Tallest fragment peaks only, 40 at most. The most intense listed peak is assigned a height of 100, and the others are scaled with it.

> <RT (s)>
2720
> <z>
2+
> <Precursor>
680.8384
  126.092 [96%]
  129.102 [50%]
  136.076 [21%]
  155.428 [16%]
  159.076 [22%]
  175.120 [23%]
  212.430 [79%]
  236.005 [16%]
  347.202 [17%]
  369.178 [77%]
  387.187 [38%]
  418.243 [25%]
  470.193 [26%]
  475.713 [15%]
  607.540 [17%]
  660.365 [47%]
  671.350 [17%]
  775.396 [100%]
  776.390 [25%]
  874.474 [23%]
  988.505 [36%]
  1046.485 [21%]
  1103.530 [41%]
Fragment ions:
| m/z | ion |
|---|---|
| 159.076 | b2 |
| 175.120 | y1 |
| 347.202 | y3 |
| 418.243 | y4 |
| 470.193 | b5-NH3 |
| 660.365 | y6 |
| 775.396 | y7 |
| 874.474 | y8 |
| 988.505 | y9 |
| 1103.530 | y10 |
Peptide matches:
1. TGVDNVDLEAATR: 0.99
Calculated mass: 1359.6630 Da | Bond coverage: 9 of 12 | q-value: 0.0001

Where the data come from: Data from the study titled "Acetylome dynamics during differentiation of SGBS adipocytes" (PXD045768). Organism of origin: Homo sapiens. Sample conditions: strain: SGBS; material: differentiating adipocytes (cells); treatment: adipogenic differentiation; extract: acetyl-lysine immunoaffinity enriched peptides. Proteolysis: trypsin. Measurements were performed with Q Exactive HF as the instrument.